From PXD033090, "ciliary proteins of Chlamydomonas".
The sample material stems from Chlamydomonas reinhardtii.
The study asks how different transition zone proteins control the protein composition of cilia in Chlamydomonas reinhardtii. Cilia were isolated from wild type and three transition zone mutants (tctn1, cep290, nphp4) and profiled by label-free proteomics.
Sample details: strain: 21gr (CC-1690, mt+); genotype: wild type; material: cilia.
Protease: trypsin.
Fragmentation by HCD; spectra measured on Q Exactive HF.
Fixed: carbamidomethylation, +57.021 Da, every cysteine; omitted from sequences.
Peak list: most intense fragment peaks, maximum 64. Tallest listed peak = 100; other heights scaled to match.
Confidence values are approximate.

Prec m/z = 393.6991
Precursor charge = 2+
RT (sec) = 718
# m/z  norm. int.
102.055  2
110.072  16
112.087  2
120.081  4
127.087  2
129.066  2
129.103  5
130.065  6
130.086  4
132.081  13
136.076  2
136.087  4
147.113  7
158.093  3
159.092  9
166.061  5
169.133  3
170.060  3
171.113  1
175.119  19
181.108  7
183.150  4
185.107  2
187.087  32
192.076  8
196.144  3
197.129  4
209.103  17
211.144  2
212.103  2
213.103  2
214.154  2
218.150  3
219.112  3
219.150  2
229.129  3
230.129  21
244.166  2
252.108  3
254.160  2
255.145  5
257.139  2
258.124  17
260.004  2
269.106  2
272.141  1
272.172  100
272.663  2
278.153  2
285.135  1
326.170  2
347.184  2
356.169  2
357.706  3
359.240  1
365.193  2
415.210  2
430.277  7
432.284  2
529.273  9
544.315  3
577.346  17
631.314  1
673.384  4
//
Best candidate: AWAADPR (0.80); else something unlisted (0.20)
Assignments: y2 = 272.172 | a2 = 230.129 | y1 = 175.119 | b2 = 258.124 | immonium W = 159.092 | y5 = 529.273 | y2-NH3 = 255.145 | y1-NH3 = 158.093 | y2-H2O = 254.160 | immonium R-NH3 = 112.087